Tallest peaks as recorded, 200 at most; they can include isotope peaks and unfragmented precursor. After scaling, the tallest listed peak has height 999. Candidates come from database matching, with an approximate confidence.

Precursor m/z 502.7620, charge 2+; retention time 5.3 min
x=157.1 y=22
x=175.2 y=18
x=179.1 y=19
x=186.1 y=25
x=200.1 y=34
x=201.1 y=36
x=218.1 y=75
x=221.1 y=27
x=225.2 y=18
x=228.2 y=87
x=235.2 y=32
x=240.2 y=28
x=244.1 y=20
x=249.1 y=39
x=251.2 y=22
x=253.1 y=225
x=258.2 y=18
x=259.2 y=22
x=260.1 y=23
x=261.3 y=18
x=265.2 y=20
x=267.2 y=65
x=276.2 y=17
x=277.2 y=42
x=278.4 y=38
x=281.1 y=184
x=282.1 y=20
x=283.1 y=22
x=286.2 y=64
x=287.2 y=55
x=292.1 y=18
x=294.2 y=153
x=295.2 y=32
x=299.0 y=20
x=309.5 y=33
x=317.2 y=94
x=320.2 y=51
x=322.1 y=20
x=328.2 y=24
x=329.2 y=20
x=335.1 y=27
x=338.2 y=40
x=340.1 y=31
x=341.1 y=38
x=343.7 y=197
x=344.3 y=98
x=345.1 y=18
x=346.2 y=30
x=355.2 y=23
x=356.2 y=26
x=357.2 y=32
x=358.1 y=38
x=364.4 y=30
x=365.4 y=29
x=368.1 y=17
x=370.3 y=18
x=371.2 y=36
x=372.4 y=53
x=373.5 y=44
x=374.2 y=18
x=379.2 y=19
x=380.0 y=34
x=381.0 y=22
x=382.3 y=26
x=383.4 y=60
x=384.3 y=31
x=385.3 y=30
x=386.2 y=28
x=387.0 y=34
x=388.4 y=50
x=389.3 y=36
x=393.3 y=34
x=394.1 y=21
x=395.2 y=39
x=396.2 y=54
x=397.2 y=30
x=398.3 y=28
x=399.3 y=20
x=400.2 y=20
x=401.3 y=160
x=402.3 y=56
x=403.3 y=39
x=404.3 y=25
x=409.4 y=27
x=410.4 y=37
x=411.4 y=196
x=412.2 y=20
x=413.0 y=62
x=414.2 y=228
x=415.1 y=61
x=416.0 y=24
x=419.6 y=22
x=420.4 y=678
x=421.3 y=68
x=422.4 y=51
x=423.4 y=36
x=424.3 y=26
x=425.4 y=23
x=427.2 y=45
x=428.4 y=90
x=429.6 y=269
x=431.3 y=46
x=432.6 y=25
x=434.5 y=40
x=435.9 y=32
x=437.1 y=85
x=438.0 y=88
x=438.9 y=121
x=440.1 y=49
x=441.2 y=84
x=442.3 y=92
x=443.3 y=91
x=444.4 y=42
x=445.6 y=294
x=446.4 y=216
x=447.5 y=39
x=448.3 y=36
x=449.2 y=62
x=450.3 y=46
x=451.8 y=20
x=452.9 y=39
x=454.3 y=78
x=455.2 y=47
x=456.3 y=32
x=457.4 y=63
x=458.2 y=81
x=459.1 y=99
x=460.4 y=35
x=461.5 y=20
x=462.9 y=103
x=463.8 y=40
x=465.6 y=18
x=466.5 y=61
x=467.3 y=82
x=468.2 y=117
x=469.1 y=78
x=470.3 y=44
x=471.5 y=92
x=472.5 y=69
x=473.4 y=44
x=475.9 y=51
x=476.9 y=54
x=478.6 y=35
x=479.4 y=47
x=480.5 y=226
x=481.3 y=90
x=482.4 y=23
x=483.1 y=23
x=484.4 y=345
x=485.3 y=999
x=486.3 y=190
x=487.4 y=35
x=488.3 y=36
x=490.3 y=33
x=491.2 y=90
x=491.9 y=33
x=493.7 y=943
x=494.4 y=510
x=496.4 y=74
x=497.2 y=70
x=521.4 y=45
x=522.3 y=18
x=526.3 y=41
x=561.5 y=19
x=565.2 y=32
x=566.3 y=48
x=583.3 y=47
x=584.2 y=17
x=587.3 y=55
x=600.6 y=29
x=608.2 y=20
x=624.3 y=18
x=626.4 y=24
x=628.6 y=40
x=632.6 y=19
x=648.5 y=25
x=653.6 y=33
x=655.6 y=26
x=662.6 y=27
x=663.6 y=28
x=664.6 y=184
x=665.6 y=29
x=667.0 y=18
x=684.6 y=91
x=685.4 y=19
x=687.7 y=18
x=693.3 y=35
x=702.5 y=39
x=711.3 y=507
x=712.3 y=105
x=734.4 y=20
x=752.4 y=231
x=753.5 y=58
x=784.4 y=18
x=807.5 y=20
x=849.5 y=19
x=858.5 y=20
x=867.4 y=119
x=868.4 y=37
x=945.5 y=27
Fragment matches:
294.2: y2 +KF
566.3: y5 +SGK
752.4: y7 +SV
867.4: y8 +D
253.1: b2 +HD
340.1: b3 +S
526.3: b5 +VS
583.3: b6 +G
711.3: b7 +K
420.4: b8++ +K
565.2: b6-H2O
693.3: b7-H2O
493.7: prec-H2O++
584.2: b6 iso1
712.3: b7 iso1
753.5: y7 iso1
868.4: y8 iso1
Assignment: HDSVSGKKF
Match confidence: very high, 99%
Formula: C44H69N13O14; Error: +0.7 ppm; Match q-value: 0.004; Protein match: Aldehyde dehydrogenase 1A1 (ALDH1A1, P00352); Residues: 30-38; Protein's organism: Homo sapiens; Precursor neutral mass: 1003.509 Da

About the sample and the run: Sample species: Homo sapiens. Protease used: chymotrypsin. The experiment used CID for fragmentation. Fragment masses are of low resolution, good to about 0.5 m/z.